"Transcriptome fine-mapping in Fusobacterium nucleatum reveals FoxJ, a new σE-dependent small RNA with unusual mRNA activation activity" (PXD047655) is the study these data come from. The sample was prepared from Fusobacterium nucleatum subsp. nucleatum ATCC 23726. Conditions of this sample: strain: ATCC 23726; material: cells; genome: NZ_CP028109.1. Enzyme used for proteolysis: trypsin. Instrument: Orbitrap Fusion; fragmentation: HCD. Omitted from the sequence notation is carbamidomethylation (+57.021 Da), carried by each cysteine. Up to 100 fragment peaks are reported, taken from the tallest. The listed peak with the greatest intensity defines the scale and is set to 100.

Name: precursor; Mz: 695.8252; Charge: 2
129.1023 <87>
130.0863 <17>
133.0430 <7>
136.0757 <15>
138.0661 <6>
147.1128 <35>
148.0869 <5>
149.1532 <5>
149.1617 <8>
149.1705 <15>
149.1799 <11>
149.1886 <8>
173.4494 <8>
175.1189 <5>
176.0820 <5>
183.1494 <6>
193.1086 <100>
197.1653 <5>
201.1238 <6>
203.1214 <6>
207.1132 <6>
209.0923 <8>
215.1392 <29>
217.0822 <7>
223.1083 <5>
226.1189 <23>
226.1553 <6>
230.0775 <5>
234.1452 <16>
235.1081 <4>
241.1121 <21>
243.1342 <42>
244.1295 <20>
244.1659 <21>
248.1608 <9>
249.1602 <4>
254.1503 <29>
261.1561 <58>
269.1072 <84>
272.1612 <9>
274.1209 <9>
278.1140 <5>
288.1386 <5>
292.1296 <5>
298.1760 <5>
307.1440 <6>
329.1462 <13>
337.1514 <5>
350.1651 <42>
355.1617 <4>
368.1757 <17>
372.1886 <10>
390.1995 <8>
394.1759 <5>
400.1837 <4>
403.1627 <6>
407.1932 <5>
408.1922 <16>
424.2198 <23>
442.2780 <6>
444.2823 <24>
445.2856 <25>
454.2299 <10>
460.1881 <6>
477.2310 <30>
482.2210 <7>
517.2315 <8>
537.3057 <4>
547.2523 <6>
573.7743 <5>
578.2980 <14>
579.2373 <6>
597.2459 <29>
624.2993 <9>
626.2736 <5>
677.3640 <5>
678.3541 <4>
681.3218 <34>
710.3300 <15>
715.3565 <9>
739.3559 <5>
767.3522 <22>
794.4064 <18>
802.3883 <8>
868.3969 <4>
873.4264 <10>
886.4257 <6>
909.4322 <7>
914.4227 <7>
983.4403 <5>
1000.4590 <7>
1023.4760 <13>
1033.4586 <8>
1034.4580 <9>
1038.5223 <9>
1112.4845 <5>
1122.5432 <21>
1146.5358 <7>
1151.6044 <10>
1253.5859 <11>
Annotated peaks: 147.11 is y1, 261.16 is y2, 390.20 is y3, 477.23 is y4, 624.30 is y5, 681.32 is y6, 794.41 is y7, 909.43 is y8, 1023.48 is y9, 1122.54 is y10, 1253.59 is y11, 269.11 is b2, 368.18 is b3, 482.22 is b4, 597.25 is b5, 710.33 is b6, 767.35 is b7, 914.42 is b8, 129.10 is y1-H2O, 130.09 is y1-NH3, 244.13 is y2-NH3, 372.19 is y3-H2O, 350.17 is b3-H2O, 579.24 is b5-H2O, 983.44 is b9-H2O, 1112.48 is b10-H2O, 241.11 is a2, 739.36 is a7, 886.43 is a8, 274.12 is GFS-H2O internal, 292.13 is GFS internal, 329.15 is VND internal, 400.18 is NDIG internal, 460.19 is MVND internal
Sequence: HMVNDIGFSENK
Est. probability: 0.99
Elemental formula: C59H91N17O20S
Error: +0.8 ppm
Share of listed intensity explained: 49%
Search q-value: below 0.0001
Measured neutral mass: 1389.636 Da
Stretches of unproven order: none
Another precursor seems to contribute: LELCASHGICTK (2+, m/z 694.84): 243.13 is b2, 248.16 is y2, 408.19 is y3, 578.30 is y5, 715.36 is y6, 802.39 is y7, 868.40 is b8, 873.43 is y8, 1033.46 is y9, 1146.54 is y10